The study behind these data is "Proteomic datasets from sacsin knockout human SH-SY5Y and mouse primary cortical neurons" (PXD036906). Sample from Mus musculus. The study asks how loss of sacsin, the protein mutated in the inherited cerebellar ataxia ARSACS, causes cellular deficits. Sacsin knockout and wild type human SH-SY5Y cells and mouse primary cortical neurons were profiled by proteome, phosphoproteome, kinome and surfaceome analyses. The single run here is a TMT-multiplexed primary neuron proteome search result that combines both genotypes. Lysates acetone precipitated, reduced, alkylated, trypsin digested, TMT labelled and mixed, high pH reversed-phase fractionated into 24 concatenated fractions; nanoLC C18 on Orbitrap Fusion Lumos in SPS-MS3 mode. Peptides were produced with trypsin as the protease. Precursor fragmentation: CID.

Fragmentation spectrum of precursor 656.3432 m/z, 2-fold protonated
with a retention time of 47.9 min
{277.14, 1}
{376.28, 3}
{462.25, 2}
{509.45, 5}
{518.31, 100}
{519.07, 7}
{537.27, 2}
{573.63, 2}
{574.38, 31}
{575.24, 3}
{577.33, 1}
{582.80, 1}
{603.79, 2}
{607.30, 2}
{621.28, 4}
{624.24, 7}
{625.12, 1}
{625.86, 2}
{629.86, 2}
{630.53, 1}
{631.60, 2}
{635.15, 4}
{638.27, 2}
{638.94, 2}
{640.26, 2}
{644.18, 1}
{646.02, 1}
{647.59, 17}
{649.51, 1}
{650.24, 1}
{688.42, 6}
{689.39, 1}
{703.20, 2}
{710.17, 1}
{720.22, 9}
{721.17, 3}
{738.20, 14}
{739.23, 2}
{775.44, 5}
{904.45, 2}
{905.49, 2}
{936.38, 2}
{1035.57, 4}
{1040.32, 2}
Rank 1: FEPYSNPTK(+229.16)
Assignment confidence: almost certain
Mods: a TMT 6/10/11-plex tag on K9 | Formula: C58[13C]4H91N12[15N]O18 | Calculated monoisotopic mass: 1310.6710 Da | Error: +0.7 ppm | Matched intensity: 22% | Bond coverage: 6 of 8 | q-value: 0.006 | Protein match: Heterogeneous nuclear ribonucleoprotein M (Hnrnpm, Q9D0E1) | Species: Mus musculus | Measured neutral mass: 1310.672 Da | Residues the ladder does not order: P3-Y4, P7-T8
Fragment matches: y1 at 376.28, y3 at 574.38, y8++ at 582.80, b5 at 624.24, y4 at 688.42, y5 at 775.44, b8 at 936.38, y7 at 1035.57